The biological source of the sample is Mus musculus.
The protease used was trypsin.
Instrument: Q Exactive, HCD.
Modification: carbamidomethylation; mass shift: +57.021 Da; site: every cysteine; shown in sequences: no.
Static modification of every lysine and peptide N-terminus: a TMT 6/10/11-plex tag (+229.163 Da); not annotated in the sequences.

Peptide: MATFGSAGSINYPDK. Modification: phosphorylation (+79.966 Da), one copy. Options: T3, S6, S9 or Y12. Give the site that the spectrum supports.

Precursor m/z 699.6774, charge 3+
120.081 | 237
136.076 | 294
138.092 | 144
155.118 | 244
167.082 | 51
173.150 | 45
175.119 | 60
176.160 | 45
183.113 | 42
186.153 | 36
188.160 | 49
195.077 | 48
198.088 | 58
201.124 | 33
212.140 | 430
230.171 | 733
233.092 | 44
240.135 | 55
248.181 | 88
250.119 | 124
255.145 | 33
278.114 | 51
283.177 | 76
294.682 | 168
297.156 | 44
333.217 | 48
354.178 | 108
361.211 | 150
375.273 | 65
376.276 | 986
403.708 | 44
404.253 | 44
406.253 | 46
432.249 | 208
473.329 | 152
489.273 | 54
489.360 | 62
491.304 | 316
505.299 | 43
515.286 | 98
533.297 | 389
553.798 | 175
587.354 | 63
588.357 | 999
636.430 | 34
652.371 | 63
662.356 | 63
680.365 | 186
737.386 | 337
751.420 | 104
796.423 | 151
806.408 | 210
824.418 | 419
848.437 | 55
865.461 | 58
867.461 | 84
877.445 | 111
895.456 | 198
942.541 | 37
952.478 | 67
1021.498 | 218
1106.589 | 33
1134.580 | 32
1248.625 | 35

S9 is the site: MATFGSAGS(+79.97)INYPDK. ion(s): b6 at 824.418, b7 at 895.456 and b8 at 952.478 | fits: S9 | does not fit: S6. Ion(s) y4 at 751.420 and y5 at 865.461: match for S9, no match for Y12. There is a fit between b5 at 737.386, b6 at 824.418 and b7 at 895.456 and S9, and none between b5 at 737.386, b6 at 824.418 and b7 at 895.456 and T3.

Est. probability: 99%
Fragment matches: 376.276: y1; 491.304: y2; 588.357: y3; 294.682: y3(2+); 751.420: y4; 865.461: y5; 361.211: b1; 432.249: b2; 533.297: b3; 680.365: b4; 737.386: b5; 824.418: b6; 895.456: b7; 952.478: b8; 848.437: y5-NH3; 515.286: b3-H2O; 662.356: b4-H2O; 806.408: b6-H2O; 877.445: b7-H2O; 1021.498: b9-H3PO4; 1134.580: b10-H3PO4; 1248.625: b11-H3PO4; 333.217: a1; 404.253: a2; 505.299: a3; 652.371: a4; 796.423: a6; 867.461: a7; 250.119: internal-NY-CO; 278.114: internal-NY; 120.081: Imm-F; 136.076: Imm-Y; 230.171: tag ion